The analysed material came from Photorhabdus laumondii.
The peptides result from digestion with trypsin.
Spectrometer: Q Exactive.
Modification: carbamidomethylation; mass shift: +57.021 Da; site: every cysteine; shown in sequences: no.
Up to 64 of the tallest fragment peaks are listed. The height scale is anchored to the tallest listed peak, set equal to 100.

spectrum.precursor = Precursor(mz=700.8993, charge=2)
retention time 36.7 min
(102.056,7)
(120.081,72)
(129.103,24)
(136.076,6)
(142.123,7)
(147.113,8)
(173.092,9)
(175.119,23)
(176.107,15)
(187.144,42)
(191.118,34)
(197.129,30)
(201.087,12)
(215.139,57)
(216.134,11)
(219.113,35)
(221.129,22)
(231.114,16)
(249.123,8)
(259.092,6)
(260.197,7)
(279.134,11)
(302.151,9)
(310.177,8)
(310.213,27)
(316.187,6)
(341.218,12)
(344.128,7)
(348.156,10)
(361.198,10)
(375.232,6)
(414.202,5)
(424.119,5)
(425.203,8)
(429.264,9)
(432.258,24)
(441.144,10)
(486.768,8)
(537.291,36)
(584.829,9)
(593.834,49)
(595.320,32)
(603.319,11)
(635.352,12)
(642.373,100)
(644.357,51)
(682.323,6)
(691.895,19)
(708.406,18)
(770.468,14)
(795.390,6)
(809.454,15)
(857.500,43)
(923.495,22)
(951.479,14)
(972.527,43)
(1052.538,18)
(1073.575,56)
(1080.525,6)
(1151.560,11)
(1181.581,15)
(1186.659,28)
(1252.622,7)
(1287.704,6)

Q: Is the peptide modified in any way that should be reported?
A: Nope.

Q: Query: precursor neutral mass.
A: Taking the proton mass 1.00728 off the m/z and then multiplying by 2 gives 1399.784 Da.

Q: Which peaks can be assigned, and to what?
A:
ion	m/z
y(1)	175.119
a(2)	187.144
b(2)-H2O	197.129
b(2)	215.139
int. SK	216.134
b(3)-H2O	310.213
int. TLT	316.187
y(2)	361.198
y(8)^2	486.768
y(9)^2	537.291
y(10)-H2O^2	584.829
y(10)^2	593.834
y(11)-H2O^2	635.352
y(5)	642.373
y(11)^2	644.357
parent-H2O^2	691.895
y(6)	770.468
y(7)	857.500
y(8)	972.527
y(9)	1073.575
y(10)	1186.659
y(11)	1287.704

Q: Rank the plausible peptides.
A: ITLTDSKPAIWR [very high, 99%]

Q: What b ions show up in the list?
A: b2.

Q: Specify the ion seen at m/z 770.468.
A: The peak at m/z 770.468 is assigned to y(6), which represents the last 6 residues (KPAIWR), charge 1+.